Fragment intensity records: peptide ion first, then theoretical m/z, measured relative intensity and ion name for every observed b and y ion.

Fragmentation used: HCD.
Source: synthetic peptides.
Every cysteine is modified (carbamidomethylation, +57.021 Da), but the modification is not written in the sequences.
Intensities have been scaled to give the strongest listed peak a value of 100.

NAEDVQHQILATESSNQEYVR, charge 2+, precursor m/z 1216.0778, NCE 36
175.119; 58 <y1> / 186.087; 60 <b2> / 315.130; 24 <b3> / 430.157; 70 <b4> / 437.251; 40 <y3> / 529.225; 35 <b5> / 566.293; 8 <y4> / 657.284; 15 <b6> / 694.352; 14 <y5> / 794.343; 49 <b7> /
808.395; 18 <y6> / 812.384; 10 <b15^2> / 895.427; 21 <y7> / 922.401; 59 <b8> / 982.459; 50 <y8> / 1035.485; 30 <b9> / 1111.501; 34 <y9> / 1148.569; 10 <b10> / 1212.549; 64 <y10> / 1283.586; 94 <y11> /
1396.670; 100 <y12> / 1509.754; 71 <y13> / 1637.813; 48 <y14> / 1774.872; 25 <y15>

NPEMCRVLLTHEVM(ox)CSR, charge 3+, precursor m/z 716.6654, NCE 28
467.697; 100 <y7^2> / 500.739; 33 <b8^2> / 518.221; 67 <y8^2> / 676.334; 67 <b11^2> / 740.855; 67 <b12^2> / 790.390; 33 <b13^2> / 797.328; 100 <y6> / 838.905; 33 <y13^2> / 904.425; 67 <y14^2> / 934.387; 33 <y7> /
968.947; 33 <y15^2> / 1000.470; 33 <b8> / 1113.554; 33 <b9> / 1214.602; 33 <b10>

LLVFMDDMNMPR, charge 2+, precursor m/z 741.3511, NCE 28
175.119; 3 <y1> / 227.175; 100 <b2> / 272.172; 23 <y2> / 326.244; 31 <b3> / 403.212; 6 <y3> / 473.312; 5 <b4> / 505.199; 3 <y8^2> / 517.255; 7 <y4> / 578.733; 10 <y9^2> / 604.353; 2 <b5> /
628.267; 5 <y10^2> / 648.296; 13 <y5> / 763.323; 17 <y6> / 878.349; 44 <y7> / 1009.390; 66 <y8> / 1156.458; 99 <y9> / 1210.531; 2 <b10> / 1255.527; 43 <y10> / 1368.611; 2 <y11>

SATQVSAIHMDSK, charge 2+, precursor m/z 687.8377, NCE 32
147.113; 6 <y1> / 159.076; 21 <b2> / 234.145; 30 <y2> / 260.124; 12 <b3> / 349.172; 10 <y3> / 388.183; 13 <b4> / 444.716; 2 <y8^2> / 480.212; 18 <y4> / 487.251; 9 <b5> / 494.250; 2 <y9^2> /
558.279; 2 <y10^2> / 574.283; 2 <b6> / 608.803; 11 <y11^2> / 617.271; 40 <y5> / 644.322; 2 <y12^2> / 645.320; 2 <b7> / 730.355; 16 <y6> / 758.404; 2 <b8> / 801.392; 19 <y7> / 888.424; 100 <y8> /
895.463; 4 <b9> / 987.493; 60 <y9> / 1026.504; 2 <b10> / 1115.551; 11 <y10> / 1141.531; 6 <b11> / 1216.599; 7 <y11>

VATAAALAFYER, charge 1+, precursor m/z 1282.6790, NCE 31
175.119; 100 <y1> / 304.162; 9 <y2> / 414.235; 18 <b5> / 485.272; 43 <b6> / 598.356; 37 <b7> / 614.293; 13 <y4> / 669.393; 34 <b8> / 685.330; 18 <y5> / 816.461; 20 <b9> / 940.489; 13 <y8> /
1011.526; 6 <y9>

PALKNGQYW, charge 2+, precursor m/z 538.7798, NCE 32
169.097; 48 <b2> / 205.097; 100 <y1> / 282.181; 29 <b3> / 368.160; 54 <y2> / 709.399; 40 <b7> / 795.378; 15 <y6> / 872.462; 32 <b8> / 908.462; 25 <y7> / 979.500; 34 <y8>